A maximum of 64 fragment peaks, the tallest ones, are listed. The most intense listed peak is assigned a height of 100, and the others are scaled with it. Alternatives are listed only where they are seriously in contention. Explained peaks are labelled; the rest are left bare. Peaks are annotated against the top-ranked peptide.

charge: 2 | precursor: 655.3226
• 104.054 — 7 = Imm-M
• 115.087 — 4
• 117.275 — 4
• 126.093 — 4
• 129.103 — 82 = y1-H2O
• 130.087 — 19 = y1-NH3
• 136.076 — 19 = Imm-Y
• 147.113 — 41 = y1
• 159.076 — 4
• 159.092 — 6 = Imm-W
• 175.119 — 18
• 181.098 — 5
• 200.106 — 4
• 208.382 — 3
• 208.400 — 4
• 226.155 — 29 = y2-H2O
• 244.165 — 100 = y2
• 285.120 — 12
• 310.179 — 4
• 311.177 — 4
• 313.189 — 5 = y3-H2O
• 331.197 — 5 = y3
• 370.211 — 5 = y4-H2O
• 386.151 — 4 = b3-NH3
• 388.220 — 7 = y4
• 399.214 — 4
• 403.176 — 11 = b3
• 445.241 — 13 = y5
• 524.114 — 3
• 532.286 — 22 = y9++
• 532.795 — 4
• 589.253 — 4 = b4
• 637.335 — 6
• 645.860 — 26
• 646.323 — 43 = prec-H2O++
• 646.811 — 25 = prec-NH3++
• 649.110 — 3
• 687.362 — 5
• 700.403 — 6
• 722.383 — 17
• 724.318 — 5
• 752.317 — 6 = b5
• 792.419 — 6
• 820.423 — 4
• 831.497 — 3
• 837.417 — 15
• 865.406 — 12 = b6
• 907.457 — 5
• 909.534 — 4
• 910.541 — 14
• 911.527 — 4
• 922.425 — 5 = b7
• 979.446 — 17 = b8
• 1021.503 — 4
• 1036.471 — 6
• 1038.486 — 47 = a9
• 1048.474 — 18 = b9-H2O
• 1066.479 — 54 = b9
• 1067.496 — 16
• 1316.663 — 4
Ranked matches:
  MDRWYLGGSPK (prob. 0.99)
Modifications: none
Formula: C59H88N16O16S
Error: +1.6 ppm
Cleavages seen: 9 of 10
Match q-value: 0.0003
Organism: Homo sapiens
Precursor neutral mass: 1308.631 Da
Residues the ladder does not order: M1-D2

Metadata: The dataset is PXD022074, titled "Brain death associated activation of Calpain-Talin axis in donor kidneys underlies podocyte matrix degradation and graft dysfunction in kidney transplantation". The material is from Homo sapiens. Sample details: run type: fraction series; material: kidney cortex biopsy, pooled; fraction: gel slice 23. Proteins were subjected to digestion with trypsin. Data acquired on Q Exactive HF.